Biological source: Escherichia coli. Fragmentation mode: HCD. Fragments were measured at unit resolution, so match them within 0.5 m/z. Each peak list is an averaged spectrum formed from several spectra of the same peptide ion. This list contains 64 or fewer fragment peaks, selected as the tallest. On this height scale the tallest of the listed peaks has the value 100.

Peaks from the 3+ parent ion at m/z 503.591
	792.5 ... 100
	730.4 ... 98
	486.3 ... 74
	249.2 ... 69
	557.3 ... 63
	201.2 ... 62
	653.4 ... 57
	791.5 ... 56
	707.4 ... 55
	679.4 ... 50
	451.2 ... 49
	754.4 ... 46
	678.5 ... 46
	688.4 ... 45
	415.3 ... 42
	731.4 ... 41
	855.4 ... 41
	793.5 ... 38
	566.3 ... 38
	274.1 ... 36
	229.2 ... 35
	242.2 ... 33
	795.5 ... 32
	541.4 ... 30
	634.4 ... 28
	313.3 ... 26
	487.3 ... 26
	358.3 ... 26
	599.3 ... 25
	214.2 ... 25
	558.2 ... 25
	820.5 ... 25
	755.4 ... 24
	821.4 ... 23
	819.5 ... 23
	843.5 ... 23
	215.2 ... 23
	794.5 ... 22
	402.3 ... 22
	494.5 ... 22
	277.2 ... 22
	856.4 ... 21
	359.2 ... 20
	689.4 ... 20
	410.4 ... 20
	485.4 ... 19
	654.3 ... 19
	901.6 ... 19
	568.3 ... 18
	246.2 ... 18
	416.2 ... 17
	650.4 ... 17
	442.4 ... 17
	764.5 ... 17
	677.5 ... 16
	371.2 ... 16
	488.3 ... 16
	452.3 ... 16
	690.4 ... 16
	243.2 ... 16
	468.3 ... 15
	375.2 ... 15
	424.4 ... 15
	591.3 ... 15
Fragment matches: 201.2 is a2, 653.4 is y5, 451.2 is y3, 754.4 is y6, 855.4 is y7, 566.3 is y4, 229.2 is b2, 541.4 is b5, 755.4 is y6 13C, 856.4 is y7 13C, 654.3 is y5 13C
Candidates, best first:
  VELQALTTSDFER (0.99)
Modifications: none
Chemical formula: C65H105N17O24
Intensity explained: 21%
Source protein: ATP-dependent protease ATPase subunit HslU (hslU, P0A6H5)
Protein positions: 330-342
Organism: Escherichia coli